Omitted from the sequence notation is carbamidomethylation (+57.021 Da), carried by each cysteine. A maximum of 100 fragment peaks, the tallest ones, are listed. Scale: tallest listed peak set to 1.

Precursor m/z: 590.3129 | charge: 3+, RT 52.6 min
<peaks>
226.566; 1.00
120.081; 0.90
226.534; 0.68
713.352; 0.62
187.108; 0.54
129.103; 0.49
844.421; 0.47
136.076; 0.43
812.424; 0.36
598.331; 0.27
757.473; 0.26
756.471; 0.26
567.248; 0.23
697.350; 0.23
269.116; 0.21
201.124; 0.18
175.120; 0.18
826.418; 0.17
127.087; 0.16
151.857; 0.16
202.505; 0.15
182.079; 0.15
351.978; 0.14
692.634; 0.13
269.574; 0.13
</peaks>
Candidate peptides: {"DLKPENFLVDGTGHVK": "high, 90%"}
PTMs: none
Elemental formula: C79H125N21O25
Calculated mass: 1767.9155 Da
Matched intensity: 43%
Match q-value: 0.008
Order not fixed by the main ion series: D1-N6, G11-K16
Fragment ions: F immonium at 120.081 | y1-H2O at 129.103 | a2 at 201.124 | y6 at 598.331 | b6 at 697.350 | y7 at 713.352 | y8 at 812.424 | b7-H2O at 826.418 | b7 at 844.421

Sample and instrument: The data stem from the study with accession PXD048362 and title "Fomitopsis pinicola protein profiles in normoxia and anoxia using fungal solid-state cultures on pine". Derived from Fomitopsis pinicola. The sample was digested using trypsin. Note that the instrument was Orbitrap Exploris 480.